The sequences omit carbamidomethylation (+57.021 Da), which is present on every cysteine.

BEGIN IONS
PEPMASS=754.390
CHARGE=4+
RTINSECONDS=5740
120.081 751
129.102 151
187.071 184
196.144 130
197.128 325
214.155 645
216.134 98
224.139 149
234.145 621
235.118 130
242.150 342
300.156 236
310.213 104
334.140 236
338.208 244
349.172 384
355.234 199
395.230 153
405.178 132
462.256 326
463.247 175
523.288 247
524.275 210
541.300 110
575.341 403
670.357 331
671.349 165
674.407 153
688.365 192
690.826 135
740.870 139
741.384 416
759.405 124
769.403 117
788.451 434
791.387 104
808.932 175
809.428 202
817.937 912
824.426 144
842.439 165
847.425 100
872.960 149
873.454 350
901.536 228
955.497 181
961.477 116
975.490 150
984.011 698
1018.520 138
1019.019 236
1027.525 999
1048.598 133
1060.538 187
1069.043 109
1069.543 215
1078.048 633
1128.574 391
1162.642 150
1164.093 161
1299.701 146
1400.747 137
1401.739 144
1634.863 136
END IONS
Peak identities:
y2+: 234.145
y3+: 349.172
y4+: 462.256
y5+: 575.341
y6+: 674.407
y7+: 788.451
y8+: 901.536
y9+: 1048.598
y10+: 1162.642
y11+: 1299.701
y12+: 1400.747
y13++: 769.403
y14+: 1634.863
y14++: 817.937
y16++: 955.497
y17++: 984.011
y18++: 1027.525
y19++: 1078.048
y20++: 1128.574
y21++: 1164.093
b2+: 242.150
b3+: 355.234
b5+: 541.300
b6+: 688.365
b7+: 759.405
y1-H2O+: 129.102
y2-H2O+: 216.134
y14-H2O++: 808.932
y14-NH3++: 809.428
y15-H2O++: 872.960
y15-NH3++: 873.454
y17-NH3++: 975.490
y18-H2O++: 1018.520
y18-NH3++: 1019.019
y19-H2O++: 1069.043
y19-NH3++: 1069.543
b2-H2O+: 224.139
b3-NH3+: 338.208
b4-NH3+: 395.230
b5-H2O+: 523.288
b5-NH3+: 524.275
b6-H2O+: 670.357
b8-H2O+: 842.439
a2+: 214.155
internal-GE: 187.071
internal-PH: 235.118
internal-IGE: 300.156
internal-GEF: 334.140
internal-GEFA: 405.178
immonium F: 120.081
y12+ iso1: 1401.739
Best hit: QLIGEFATTSGFQPHTHNFLNVLIDSK
Match confidence: very high
Alternatives: none found
Formula: C137H208N36O41; Calculated mass: 3013.5298 Da; Bonds covered: 22 of 26; Neutral mass: 3013.531 Da; Order taken from the database: Q1-L2, G4-E5, F12-Q13, S26-K27

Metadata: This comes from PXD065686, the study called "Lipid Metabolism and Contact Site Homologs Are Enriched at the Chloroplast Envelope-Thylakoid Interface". The sample was taken from Lathyrus oleraceus. Sample details: material: chloroplast membrane fraction; extract: sucrose gradient membrane fraction, in-gel tryptic digest. Digested with trypsin. MS instrument: Orbitrap Eclipse.